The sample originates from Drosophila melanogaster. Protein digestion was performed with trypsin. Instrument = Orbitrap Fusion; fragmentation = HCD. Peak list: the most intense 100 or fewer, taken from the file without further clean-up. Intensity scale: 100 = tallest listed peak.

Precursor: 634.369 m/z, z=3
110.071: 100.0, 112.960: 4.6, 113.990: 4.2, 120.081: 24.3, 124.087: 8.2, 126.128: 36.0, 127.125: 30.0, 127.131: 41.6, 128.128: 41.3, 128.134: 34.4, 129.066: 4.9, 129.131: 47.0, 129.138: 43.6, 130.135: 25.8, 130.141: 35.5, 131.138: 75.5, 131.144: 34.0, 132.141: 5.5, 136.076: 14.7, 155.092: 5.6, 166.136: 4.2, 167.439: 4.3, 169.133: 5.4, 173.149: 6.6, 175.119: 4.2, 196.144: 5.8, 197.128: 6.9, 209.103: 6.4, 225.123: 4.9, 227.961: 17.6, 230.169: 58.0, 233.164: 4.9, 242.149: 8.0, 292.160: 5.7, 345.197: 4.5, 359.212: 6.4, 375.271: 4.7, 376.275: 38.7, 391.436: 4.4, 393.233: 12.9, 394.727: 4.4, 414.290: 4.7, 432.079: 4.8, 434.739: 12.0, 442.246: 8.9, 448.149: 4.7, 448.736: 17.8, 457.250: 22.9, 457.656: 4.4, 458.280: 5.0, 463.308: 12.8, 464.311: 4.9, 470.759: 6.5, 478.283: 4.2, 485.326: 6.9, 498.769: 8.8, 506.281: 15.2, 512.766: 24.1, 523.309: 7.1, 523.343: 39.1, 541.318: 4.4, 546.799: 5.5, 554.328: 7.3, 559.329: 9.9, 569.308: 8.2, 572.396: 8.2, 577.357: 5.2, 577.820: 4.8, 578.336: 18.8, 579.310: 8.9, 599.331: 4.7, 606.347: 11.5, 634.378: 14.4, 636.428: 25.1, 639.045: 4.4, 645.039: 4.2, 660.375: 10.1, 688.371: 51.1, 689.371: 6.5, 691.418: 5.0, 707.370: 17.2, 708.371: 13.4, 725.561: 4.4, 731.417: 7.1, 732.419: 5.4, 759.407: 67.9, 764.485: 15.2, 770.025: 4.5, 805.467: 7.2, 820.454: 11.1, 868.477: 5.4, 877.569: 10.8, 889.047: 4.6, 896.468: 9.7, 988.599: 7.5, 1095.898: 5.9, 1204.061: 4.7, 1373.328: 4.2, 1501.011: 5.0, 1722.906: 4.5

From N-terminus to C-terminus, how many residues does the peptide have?
12 amino acid residues.

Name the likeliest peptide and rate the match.
[+229.1629]-DLTEAHQLQLFK[+229.1629] - confident, 99%

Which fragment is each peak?
  110.07 immonium H
  120.08 immonium F
  126.13 reporter ion
  127.13 reporter ion
  127.13 reporter ion
  128.13 reporter ion
  128.13 reporter ion
  129.13 reporter ion
  129.14 reporter ion
  130.14 reporter ion
  130.14 reporter ion
  131.14 reporter ion
  131.14 reporter ion
  132.14 reporter ion iso1
  209.10 int. AH
  230.17 cleaved tag
  242.15 int. QL
  345.20 b1
  376.28 y1
  448.74 b6^2
  458.28 b2
  512.77 b7^2
  523.34 y2
  541.32 b3-H2O
  559.33 b3
  569.31 b8^2
  636.43 y3
  660.38 a4
  688.37 b4
  689.37 b4 iso1
  731.42 a5
  732.42 a5 iso1
  759.41 b5
  764.49 y4
  868.48 a6
  877.57 y5
  896.47 b6
  988.60 y6-NH3

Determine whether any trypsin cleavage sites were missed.
None.

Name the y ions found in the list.
y1, y2, y3, y4 and y5.

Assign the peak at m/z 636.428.
The ion at m/z 636.428 is y3, corresponding to the last 3 residues (LFK), charge 1+.